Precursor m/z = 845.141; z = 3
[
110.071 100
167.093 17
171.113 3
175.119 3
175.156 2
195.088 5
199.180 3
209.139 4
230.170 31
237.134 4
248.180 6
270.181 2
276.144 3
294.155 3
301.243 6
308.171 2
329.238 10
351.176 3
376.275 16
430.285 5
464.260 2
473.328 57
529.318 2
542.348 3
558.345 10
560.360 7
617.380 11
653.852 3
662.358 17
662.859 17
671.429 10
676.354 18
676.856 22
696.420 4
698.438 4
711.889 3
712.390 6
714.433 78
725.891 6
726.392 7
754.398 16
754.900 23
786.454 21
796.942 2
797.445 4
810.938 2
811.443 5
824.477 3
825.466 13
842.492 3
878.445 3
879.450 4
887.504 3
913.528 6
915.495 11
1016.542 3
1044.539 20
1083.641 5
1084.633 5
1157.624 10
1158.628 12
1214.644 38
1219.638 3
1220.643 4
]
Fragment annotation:
  376.275 y1 +K[+229.1629]
  473.328 y2 +P
  560.360 y3 +S
  617.380 y4 +G
  714.433 y5 +P
  842.492 y6 +Q
  913.528 y7 +A
  1083.641 y9 +GL
  329.238 b1 +[+229.1629]-V
  430.285 b2 +T
  558.345 b3 +Q
  671.429 b4 +L
  786.454 b5 +D
  915.495 b6 +E
  1044.539 b7 +E
  1157.624 b8 +L
  1214.644 b9 +G
  676.354 b10^2+ +H
  725.891 b11^2+ +V
  754.398 b12^2+ +G
  810.938 b13^2+ +L
  542.348 y3-H2O
  696.420 y5-H2O
  824.477 y6-H2O
  825.466 y6-NH3
  301.243 a1
  887.504 a6
  1016.542 a7
  167.093 int(GH-CO)
  171.113 int(LG)
  195.088 int(GH)
  209.139 int(HV-CO)
  237.134 int(HV)
  270.181 int(VGL)
  294.155 int(GHV)
  308.171 int(LGH)
  351.176 int(GHVG)
  110.071 Imm-H
  230.170 tag ion
  676.856 b10^2+ isotope
  726.392 b11^2+ isotope
  754.900 b12^2+ isotope
  1158.628 b8 isotope
Proposed peptide: [+229.1629]-VTQLDEELGHVGLAQPGSPK[+229.1629]
How sure: 0.99
Modified residues: a TMT 6/10/11-plex tag on the N-terminus and a TMT 6/10/11-plex tag on K20; Formula: C106[13C]8H187N27[15N]2O35; Calculated monoisotopic mass: 2532.3953 Da; Explained intensity: 86%; Backbone bonds with an ion: 19 of 19; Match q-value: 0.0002; Observed mass: 2532.401 Da; Order not fixed by the main ion series: none

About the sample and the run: The peptides result from digestion with trypsin.